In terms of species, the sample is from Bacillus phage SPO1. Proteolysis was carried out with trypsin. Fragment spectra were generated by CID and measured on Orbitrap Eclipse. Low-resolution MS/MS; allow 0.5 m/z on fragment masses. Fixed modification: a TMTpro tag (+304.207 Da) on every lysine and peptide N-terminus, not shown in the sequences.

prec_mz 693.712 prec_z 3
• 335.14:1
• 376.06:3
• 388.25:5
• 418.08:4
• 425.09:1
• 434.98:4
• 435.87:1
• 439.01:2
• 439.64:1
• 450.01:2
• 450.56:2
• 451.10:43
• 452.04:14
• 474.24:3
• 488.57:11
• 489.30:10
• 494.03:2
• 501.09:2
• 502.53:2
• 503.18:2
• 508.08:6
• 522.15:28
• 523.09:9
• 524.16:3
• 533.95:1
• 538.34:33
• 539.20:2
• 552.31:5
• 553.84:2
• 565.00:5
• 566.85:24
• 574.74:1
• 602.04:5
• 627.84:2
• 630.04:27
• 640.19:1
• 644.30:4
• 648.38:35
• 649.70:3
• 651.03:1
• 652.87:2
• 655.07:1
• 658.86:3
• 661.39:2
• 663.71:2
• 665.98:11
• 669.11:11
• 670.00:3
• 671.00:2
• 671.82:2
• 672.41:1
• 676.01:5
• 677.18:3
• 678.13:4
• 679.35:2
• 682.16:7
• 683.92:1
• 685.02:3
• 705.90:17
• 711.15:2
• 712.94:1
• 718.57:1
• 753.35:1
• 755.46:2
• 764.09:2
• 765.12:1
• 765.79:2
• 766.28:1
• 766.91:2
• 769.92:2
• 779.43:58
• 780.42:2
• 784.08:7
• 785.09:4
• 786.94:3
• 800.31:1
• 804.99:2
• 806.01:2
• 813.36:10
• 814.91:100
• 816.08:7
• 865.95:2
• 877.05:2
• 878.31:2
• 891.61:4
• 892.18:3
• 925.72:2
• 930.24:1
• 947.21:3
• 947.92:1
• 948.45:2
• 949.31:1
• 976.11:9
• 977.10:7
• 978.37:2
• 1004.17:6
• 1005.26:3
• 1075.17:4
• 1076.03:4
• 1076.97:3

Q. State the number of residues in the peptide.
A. Number of residues: 13.

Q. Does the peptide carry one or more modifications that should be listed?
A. The answer is no.

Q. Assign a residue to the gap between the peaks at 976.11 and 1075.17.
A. The residue mass of valine (V) is 99.07, which matches the gap of 99.06.

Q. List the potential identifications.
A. SENEIVVGYDFAK
Conf.: secure, 99%

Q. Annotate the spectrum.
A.
y1: 451.10
y1 13C: 452.04
b6^2: 488.57
y6^2: 502.53
y2: 522.15
y2 13C: 523.09
b7^2: 538.34
b8^2: 566.85
b9^2: 648.38
y3: 669.11
y3 13C: 670.00
b10^2: 705.90
b11^2 or y11^2: 779.43
y4: 784.08
y4 13C: 785.09
b12^2: 814.91
b5: 877.05
y5: 947.21
b6: 976.11
b6 13C: 977.10
y6: 1004.17
y6 13C: 1005.26
b7: 1075.17

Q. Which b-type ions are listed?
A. b5, b6, b7, b8, b9, b10 and b12.

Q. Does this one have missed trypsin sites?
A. None present.

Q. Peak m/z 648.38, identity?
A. m/z 648.38 is assigned as b9^2, that is, the first 9 residues (SENEIVVGY), charge 2+.